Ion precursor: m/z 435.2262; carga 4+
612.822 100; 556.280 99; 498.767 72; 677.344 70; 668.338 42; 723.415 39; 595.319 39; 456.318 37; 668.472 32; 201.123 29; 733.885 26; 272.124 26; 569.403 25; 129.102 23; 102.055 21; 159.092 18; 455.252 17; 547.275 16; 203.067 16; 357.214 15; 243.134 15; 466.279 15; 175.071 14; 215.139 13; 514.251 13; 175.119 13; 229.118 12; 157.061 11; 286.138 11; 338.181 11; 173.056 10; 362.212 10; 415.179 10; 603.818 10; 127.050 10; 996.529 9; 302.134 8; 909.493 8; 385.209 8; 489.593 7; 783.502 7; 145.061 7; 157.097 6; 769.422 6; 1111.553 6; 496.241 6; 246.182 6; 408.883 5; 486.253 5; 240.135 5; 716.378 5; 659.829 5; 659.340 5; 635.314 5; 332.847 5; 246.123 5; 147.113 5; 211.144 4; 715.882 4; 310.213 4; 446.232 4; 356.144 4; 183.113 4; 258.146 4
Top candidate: VGDLELDSWKEKYR
Assignment confidence: 99%
Molecular formula: C78H120N20O25
Precursor mass error: +1.3 ppm
Explained intensity: 80%
Taxon: Cellulophaga lytica
Precursor neutral mass: 1736.876 Da
Order not shown by the fragments: V1-G2
Peak labels: y1 175.119, y2 338.181, y3 466.279, y4 595.319, y5 723.415, y5++ 362.212, y6 909.493, y6++ 455.252, y7 996.529, y7++ 498.767, y7+++ 332.847, y8 1111.553, y8++ 556.280, y9++ 612.822, y9+++ 408.883, y10++ 677.344, y11++ 733.885, y11+++ 489.593, b2 157.097, b3 272.124, b4 385.209, b5 514.251, y8-H2O++ 547.275, y9-H2O++ 603.818, y10-H2O++ 668.338, b5-H2O 496.241, a2 129.102, a4 357.214, a5 486.253, int(GD-CO) 145.061, int(GD) 173.056, int(DL-CO) 201.123, int(LE-CO) 215.139, int(DL) 229.118, int(KE-H2O) 240.135, int(LE) 243.134, int(KE) 258.146, int(GDL) 286.138, int(GDLE) 415.179, imm. E 102.055, imm. W 159.092
Looks chimeric with: SDVLPIVK (2+, m/z 435.77): y1 147.113, b2 203.067, y2 246.182, b3 302.134, y4 456.318, y5 569.403, y6 668.472, y7 783.502

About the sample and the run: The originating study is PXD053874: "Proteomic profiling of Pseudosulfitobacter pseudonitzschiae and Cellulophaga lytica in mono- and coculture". Organisms in this study: Cellulophaga lytica and Pseudosulfitobacter pseudonitzschiae. Sample details: material: cells from agar colonies; medium: RMAR agar (1.2% agar). The protease used was trypsin. The mass spectrometer used was Orbitrap Exploris 480, with HCD as the fragmentation method.